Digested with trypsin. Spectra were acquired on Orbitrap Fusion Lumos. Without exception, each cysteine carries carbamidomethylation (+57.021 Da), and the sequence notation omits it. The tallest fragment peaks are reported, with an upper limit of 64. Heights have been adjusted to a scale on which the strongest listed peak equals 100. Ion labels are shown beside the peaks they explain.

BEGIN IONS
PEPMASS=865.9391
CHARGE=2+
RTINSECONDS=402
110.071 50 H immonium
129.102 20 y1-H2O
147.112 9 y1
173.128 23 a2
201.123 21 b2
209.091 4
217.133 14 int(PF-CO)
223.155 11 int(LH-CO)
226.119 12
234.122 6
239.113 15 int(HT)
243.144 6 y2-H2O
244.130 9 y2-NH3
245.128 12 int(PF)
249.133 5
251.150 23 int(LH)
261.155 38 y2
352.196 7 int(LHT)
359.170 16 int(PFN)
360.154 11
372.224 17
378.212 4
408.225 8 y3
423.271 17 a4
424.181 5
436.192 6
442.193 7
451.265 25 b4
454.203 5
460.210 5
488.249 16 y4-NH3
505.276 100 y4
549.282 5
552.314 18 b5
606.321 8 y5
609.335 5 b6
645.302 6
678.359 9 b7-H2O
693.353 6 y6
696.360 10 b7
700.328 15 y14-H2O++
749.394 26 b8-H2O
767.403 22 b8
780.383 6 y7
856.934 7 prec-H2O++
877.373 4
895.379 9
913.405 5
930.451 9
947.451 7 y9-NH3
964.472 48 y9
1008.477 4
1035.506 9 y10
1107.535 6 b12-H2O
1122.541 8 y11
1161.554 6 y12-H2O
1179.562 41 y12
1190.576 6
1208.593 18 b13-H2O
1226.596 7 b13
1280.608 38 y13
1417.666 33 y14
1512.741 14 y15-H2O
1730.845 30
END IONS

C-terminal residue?
It is lysine (K).

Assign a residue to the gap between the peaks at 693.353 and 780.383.
Measured gap 87.030 versus residue mass 87.032: a match to serine (S).

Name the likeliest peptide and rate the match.
TVLHTGSAPSSSTPFNK
Estimated probability: 99%

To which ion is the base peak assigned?
It is y4 at m/z 505.276: the last 4 residues (PFNK), charge 1+.

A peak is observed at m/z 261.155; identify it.
Assignment for m/z 261.155: y2, i.e. the last 2 residues (NK), charge 1+.

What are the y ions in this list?
y1, y2, y3, y4, y5, y6, y7, y9, y10, y11, y12, y13 and y14.

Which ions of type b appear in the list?
b2, b4, b5, b6, b7, b8 and b13.